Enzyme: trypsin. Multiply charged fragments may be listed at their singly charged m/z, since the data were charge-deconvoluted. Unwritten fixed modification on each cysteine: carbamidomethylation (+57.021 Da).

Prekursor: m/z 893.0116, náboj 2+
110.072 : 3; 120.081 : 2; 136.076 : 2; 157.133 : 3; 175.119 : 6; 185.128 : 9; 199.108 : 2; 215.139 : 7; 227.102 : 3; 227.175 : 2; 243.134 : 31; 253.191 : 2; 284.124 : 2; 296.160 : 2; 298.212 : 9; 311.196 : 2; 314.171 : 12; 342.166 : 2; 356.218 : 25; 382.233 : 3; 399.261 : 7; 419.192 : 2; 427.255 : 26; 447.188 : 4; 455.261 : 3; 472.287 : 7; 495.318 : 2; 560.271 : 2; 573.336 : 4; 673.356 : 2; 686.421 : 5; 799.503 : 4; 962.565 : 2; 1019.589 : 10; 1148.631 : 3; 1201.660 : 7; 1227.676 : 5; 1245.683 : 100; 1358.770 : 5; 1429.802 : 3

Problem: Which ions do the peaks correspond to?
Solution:
y1 +R 175.12
y4 +PTV 472.29
y5 +T 573.34
y6 +L 686.42
y7 +I 799.50
y8 +Y 962.57
y9 +G 1019.59
y10 +E 1148.63
y11 +P 1245.68
y12 +I 1358.77
y13 +A 1429.80
b2 +LE 243.13
b3 +I 356.22
b4 +A 427.26
y4-NH3 455.26
y11-H2O 1227.68
a2 215.14
a4 399.26
internal IA-CO 157.13
internal IA 185.13
internal TP 199.11
internal PE 227.10
internal IL 227.18
internal PEG 284.12
internal EIA-H2O 296.16
internal IAI 298.21
internal EIA 314.17
internal PEGY 447.19
internal PEGYI 560.27
internal PEGYIL 673.36
Imm-Y 136.08

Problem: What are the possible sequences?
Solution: LEIAIPEGYILTPTVR (confidence 0.99)

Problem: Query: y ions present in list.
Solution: y1, y4, y5, y6, y7, y8, y9, y10, y11, y12 and y13.

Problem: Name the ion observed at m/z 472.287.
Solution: Ion: y4. m/z: 472.287. Corresponds to the last 4 residues (PTVR), charge 1+.

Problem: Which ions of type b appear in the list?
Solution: b2, b3 and b4.

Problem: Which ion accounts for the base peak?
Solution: The m/z 1245.683 peak is y11, meaning the last 11 residues (PEGYILTPTVR), charge 1+.